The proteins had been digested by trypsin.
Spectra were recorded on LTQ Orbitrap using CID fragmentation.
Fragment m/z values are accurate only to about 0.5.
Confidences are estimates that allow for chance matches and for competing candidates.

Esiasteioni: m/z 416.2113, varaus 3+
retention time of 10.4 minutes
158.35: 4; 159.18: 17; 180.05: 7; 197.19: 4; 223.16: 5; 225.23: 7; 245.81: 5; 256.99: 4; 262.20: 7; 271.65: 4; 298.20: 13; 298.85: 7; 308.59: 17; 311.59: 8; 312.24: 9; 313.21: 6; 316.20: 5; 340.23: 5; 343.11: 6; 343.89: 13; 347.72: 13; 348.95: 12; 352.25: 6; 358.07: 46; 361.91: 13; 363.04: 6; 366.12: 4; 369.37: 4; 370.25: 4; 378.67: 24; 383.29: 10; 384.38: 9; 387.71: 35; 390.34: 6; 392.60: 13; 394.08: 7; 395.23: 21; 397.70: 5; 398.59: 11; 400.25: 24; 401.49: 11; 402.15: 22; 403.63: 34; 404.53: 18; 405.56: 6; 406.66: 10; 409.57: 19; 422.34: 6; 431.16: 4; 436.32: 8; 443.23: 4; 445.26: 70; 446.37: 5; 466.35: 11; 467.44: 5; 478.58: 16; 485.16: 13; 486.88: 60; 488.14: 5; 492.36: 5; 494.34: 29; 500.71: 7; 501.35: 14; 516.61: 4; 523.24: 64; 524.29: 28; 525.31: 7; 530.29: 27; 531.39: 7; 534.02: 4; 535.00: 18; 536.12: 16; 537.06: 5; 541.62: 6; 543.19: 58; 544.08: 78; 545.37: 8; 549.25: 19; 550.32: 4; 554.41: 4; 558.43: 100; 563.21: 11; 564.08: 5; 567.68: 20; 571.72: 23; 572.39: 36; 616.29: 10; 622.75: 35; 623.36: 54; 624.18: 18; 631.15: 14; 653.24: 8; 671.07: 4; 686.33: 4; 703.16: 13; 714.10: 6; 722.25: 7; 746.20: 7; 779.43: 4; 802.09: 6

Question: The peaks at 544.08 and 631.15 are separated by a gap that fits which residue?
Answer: Between the peaks lies a gap of 87.07, matching serine (S), for which the residue mass is 87.03.

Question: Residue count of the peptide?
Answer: It contains 11 residues.

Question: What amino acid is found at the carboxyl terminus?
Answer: K, that is, lysine.

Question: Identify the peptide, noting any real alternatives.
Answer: MNRVDSVSPNK (99%)

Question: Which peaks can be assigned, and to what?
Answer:
  308.59 b5(2+)
  358.07 y3
  402.15 b3
  445.26 y4 or b8(2+)
  501.35 y9(2+) or b4
  544.08 y5
  558.43 y10(2+)
  616.29 b5
  631.15 y6
  703.16 b6
  746.20 y7

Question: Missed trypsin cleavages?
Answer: 1, located after R3.

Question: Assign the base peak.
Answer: m/z 558.43, ion y10(2+), the last 10 residues (NRVDSVSPNK), charge 2+.